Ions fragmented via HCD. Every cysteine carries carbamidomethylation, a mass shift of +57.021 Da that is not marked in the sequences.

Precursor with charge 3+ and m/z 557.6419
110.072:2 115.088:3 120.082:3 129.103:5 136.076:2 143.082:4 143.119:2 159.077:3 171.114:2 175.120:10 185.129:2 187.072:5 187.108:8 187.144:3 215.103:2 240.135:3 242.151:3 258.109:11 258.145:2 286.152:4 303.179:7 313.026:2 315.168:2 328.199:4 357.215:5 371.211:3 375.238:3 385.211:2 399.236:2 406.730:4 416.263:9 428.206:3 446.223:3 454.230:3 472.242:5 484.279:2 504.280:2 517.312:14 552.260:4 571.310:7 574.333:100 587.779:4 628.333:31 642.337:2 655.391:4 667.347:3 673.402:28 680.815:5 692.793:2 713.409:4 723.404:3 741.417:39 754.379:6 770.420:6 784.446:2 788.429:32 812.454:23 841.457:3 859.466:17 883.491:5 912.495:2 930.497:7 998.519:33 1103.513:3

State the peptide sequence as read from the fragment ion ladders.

The precursor at m/z 557.6419, charge 3+, has a neutral mass of 1669.904 Da.

The y series goes from the C-terminus, and its starting value is water plus a proton (19.018):
y1 175.120: +156.102 = R
y2 303.179: +128.059 = Q
y3 416.263: +113.084 = L/I
y4 517.312: +101.049 = T
y5 574.333: +57.021 = G
y6 673.402: +99.069 = V
y7 788.429: +115.027 = D
y8 859.466: +71.037 = A
y9 930.497: +71.031 = A
Remaining mass between the last y ion and MH+: 740.41 = unidentified residues

b ladder, read from the N-terminal end, beginning with a proton (1.007):
b2 258.145: +257.138 = a gap, perhaps E + K, or R + T
b3 357.215: +99.070 = V
b4 472.242: +115.027 = D
b5 571.310: +99.068 = V
b6 628.333: +57.023 = G
b7 741.417: +113.084 = L/I
b8 812.454: +71.037 = A
b9 883.491: +71.037 = A
b10 998.519: +115.028 = D

Sequence with mass gaps: [gap 257.138]VDVGLAADVGTLQR. Leu and Ile weigh the same, so both are written L.

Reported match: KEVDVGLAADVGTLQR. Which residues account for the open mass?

257.138 = KE (calculated 257.138)
Calculated mass 1669.900 Da; observed 1669.904 Da.

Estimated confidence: almost certain
Fragment matches:
y1: 175.120
y2: 303.179
y3: 416.263
y4: 517.312
y5: 574.333
y6: 673.402
y7: 788.429
y8: 859.466
y9: 930.497
b2: 258.145
b3: 357.215
b4: 472.242
b5: 571.310
b6: 628.333
b7: 741.417
b7^2: 371.211
b8: 812.454
b8^2: 406.730
b9: 883.491
b10: 998.519
y2-NH3: 286.152
y3-NH3: 399.236
y6-H2O: 655.391
y6-H2O^2: 328.199
y7-H2O: 770.420
y8-H2O: 841.457
y9-H2O: 912.495
b2-H2O: 240.135
b4-H2O: 454.230
b7-H2O: 723.404
internal AA-CO: 115.088
internal AA: 143.082
internal GL-CO: 143.119
internal GT: 159.077
internal GL: 171.114
internal LA: 185.129
internal AD: 187.072
internal VD-CO: 187.108
internal VD: 215.103
internal LQ: 242.151
internal AAD: 258.109
internal DVGL: 385.211